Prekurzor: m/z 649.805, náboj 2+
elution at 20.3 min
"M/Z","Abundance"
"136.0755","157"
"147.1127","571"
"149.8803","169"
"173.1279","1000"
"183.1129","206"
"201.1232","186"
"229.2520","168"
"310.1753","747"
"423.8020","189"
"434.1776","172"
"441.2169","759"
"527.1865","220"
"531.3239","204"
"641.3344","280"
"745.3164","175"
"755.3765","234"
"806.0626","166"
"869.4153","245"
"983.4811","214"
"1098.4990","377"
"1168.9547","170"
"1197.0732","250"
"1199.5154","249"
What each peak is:
- y1, 147.1127
- y2, 310.1753
- y3, 441.2169
- y5, 641.3344
- y6, 755.3765
- y7, 869.4153
- y8, 983.4811
- y9, 1098.4990
- y10, 1199.5154
- b2, 201.1232
- b7, 745.3164
- b2-H2O, 183.1129
- a2, 173.1279
- imm(Y), 136.0755
Candidate: VTDNNNSIMYK
Confidence: 99%
Chemical formula: C54H87N15O20S | Calculated mass: 1297.5973 Da | Explained intensity: 76% | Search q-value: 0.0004 | Neutral mass: 1297.595 Da

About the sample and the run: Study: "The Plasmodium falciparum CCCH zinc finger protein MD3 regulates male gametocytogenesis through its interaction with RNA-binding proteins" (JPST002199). BioID proximity labelling in gametocytes, streptavidin enrichment of biotinylated proteins, then LC-MS/MS proteomics. Experimental condition: organism: Plasmodium falciparum. The proteins were cleaved with trypsin. Fragmentation | HCD.